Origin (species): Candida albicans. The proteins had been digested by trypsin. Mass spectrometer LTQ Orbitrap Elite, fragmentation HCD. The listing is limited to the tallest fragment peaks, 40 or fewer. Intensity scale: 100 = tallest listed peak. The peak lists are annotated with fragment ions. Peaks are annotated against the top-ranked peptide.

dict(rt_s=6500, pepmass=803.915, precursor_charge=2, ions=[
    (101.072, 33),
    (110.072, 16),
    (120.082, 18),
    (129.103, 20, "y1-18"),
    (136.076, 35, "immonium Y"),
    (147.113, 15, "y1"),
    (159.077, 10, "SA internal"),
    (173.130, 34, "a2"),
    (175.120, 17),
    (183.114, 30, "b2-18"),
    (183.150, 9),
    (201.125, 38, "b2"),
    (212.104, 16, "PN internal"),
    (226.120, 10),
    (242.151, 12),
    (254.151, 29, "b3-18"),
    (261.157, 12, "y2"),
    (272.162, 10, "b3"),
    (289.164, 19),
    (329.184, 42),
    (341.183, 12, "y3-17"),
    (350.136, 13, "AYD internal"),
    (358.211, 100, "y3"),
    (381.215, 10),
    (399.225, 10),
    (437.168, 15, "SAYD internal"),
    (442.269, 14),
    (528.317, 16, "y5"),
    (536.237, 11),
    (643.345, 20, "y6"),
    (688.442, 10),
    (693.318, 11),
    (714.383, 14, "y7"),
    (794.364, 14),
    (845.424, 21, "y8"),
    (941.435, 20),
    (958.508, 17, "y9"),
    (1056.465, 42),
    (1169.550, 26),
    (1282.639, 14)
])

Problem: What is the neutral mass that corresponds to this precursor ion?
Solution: 1605.815 Da, calculated as (m/z − 1.00728) × 2.

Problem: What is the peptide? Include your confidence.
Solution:
1. ISAYDVIMAN[Deamidated]GIPNK, 0.99